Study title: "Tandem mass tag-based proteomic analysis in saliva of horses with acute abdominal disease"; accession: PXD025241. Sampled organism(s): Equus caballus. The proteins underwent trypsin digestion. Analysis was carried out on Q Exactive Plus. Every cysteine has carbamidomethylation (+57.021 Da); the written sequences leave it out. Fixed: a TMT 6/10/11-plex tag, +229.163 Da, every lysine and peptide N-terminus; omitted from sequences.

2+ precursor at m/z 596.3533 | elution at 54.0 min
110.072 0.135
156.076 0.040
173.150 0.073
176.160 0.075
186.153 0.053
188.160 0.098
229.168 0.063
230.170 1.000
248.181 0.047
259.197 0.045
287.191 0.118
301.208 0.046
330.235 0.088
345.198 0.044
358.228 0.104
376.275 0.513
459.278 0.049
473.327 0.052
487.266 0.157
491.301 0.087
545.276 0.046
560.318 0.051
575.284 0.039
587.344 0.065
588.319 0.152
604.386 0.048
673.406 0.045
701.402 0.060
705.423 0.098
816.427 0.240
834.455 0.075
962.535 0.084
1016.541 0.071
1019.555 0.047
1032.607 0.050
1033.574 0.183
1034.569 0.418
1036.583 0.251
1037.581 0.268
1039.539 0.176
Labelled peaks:
230.170 → intact tag
259.197 → a1
287.191 → b1
330.235 → a2
358.228 → b2
376.275 → y1
459.278 → a3
487.266 → b3
491.301 → y2
587.344 → precursor-H2O^2
588.319 → b4
604.386 → y3
673.406 → a5
701.402 → b5
816.427 → b6
Best hit: GAETIDK
Certainty: near certain, 99%
Modified residues: only the fixed ones
Elemental formula: C46[13C]8H92N10[15N]2O17
Mass error: +0.7 ppm
Matched intensity: 52%
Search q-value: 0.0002
Neutral mass: 1190.692 Da